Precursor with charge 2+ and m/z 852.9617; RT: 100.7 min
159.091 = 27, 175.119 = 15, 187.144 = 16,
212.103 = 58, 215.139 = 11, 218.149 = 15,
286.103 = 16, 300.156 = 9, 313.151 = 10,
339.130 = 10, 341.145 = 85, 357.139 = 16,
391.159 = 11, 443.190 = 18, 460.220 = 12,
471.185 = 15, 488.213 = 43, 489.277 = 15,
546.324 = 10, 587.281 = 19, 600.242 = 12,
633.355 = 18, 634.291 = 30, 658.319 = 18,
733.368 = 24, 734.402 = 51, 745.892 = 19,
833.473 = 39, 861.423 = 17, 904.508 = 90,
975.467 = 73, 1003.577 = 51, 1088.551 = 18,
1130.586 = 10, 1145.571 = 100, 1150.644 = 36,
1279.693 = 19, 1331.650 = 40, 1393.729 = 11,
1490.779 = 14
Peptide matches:
#1 LTPNEFVAVTSTNIAK (confident, 99%)
Mods: none
Chemical formula: C76H125N19O25
Monoisotopic mass: 1703.9094 Da
Precursor mass error: -0.3 ppm
Share of listed intensity explained: 52%
Bond coverage: 11 of 15
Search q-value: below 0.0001
Protein match: D-hydantoinase/dihydropyrimidinase (hydA, Q5LSI5)
Location: 356-371
Organism: Ruegeria pomeroyi
Neutral mass: 1703.909 Da
Fragment matches:
* 187.14 = a2
* 215.14 = b2
* 218.15 = y2
* 313.15 = int. TPN
* 341.15 = int. PNE
* 391.16 = int. NEF
* 488.21 = int. PNEF
* 546.32 = y5
* 587.28 = int. PNEFV
* 633.36 = y6
* 658.32 = int. PNEFVA
* 734.40 = y7
* 745.89 = y14++
* 833.47 = y8
* 904.51 = y9
* 1003.58 = y10
* 1150.64 = y11
* 1279.69 = y12
* 1393.73 = y13
* 1490.78 = y14

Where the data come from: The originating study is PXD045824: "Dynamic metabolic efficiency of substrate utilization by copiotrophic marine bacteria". Species listed for the study: Alteromonas macleodii and Ruegeria pomeroyi DSS-3. Recorded for this sample: strain: DSS-3; material: cells; medium: acetate. Digestion: trypsin. Acquisition instrument: Orbitrap Fusion.